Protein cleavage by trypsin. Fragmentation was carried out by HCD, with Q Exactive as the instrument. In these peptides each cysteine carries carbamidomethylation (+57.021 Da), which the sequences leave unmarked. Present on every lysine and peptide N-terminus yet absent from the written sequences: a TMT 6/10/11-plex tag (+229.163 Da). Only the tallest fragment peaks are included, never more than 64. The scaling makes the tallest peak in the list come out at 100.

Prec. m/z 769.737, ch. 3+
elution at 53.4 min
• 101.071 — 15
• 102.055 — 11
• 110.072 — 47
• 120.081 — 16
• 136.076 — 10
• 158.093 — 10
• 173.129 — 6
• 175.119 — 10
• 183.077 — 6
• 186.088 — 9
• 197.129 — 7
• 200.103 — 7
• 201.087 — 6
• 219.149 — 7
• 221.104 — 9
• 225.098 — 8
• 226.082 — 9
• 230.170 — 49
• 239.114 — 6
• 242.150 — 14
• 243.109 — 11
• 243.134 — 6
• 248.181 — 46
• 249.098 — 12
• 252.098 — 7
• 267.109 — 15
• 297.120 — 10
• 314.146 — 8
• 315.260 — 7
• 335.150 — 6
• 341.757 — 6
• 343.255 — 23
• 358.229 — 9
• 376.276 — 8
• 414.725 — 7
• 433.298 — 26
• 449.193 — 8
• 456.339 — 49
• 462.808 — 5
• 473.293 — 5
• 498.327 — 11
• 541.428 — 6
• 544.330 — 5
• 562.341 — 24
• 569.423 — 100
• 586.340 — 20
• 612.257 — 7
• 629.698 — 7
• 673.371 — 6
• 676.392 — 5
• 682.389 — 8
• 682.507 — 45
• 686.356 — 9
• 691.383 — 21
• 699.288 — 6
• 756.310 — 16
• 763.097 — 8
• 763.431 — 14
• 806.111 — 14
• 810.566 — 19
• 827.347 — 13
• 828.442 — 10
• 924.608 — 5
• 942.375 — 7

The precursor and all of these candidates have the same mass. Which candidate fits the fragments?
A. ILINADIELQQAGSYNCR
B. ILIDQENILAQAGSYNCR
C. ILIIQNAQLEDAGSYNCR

ILIIQNAQLEDAGSYNCR, candidate C.

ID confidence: firm, 99%
Peak identities:
101.071 → Q immonium
102.055 → E immonium
136.076 → Y immonium
158.093 → y1-NH3
175.119 → y1
225.098 → y3 2+
230.170 → cleaved tag
314.146 → QNA internal
315.260 → a1
335.150 → y2
343.255 → b1
449.193 → y3
456.339 → b2
541.428 → a3
569.423 → b3
612.257 → y4
682.507 → b4
699.288 → y5
756.310 → y6
810.566 → b5
827.347 → y7
924.608 → b6
942.375 → y8